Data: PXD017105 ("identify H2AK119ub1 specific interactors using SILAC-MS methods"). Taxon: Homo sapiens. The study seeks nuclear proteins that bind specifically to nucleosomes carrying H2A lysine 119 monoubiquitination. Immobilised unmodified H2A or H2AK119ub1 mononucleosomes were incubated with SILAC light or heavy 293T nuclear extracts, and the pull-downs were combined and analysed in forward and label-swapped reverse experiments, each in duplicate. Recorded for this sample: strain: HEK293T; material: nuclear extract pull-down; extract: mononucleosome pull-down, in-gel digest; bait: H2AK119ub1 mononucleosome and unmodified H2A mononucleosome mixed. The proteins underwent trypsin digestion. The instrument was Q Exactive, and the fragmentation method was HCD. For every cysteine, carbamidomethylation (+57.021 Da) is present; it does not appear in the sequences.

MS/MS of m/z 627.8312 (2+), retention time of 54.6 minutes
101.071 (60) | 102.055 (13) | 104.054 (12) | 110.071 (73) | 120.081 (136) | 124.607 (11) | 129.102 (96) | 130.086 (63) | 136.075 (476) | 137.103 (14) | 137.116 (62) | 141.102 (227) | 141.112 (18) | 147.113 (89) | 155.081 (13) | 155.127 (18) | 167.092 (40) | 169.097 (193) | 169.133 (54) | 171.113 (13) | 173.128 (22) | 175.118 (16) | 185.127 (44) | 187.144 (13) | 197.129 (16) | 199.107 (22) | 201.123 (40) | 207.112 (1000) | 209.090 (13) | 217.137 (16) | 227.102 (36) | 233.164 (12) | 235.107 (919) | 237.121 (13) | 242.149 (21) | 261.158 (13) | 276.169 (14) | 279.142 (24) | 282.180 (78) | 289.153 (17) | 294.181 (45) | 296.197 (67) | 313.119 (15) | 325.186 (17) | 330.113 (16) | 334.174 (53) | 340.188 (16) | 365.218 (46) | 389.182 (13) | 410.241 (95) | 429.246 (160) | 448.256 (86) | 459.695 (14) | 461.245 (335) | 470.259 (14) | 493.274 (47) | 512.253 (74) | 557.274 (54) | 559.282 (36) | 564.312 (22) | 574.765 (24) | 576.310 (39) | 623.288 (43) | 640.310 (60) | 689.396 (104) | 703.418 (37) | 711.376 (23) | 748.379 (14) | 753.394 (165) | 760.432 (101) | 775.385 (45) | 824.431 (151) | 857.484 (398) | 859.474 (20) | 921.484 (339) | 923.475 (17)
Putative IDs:
  AYVPALQM[+15.9949]AFK	99%
Chemical formula: C59H91N13O15S | Error: +0.0 ppm | Explained intensity: 86% | Bond coverage: 9 of 10 | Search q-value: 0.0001 | Protein match: DNA-dependent protein kinase catalytic subunit (PRKDC, P78527) | Position in protein: 747-757 | Organism: Homo sapiens
Peak assignments:
mz,ion
147.113,y1
294.181,y2
365.218,y3
512.253,y4
640.310,y5
753.394,y6
824.431,y7
921.484,y8
461.245,y8 2+
235.107,b2
334.174,b3
129.102,y1-H2O
130.086,y1-NH3
276.169,y2-H2O
448.256,y4-CH4SO
576.310,y5-CH4SO
623.288,y5-NH3
689.396,y6-CH4SO
760.432,y7-CH4SO
857.484,y8-CH4SO
429.246,y8-CH4SO 2+
207.112,a2
141.102,int. PA-CO
169.097,int. PA
169.133,int. VP-CO
185.127,int. AL
197.129,int. VP
242.149,int. LQ
282.180,int. PAL
389.182,int. LQM[+15.9949]
410.241,int. PALQ
557.274,int. PALQM[+15.9949]
101.071,imm(Q)
104.054,imm(M)
120.081,imm(F)
136.075,imm(Y)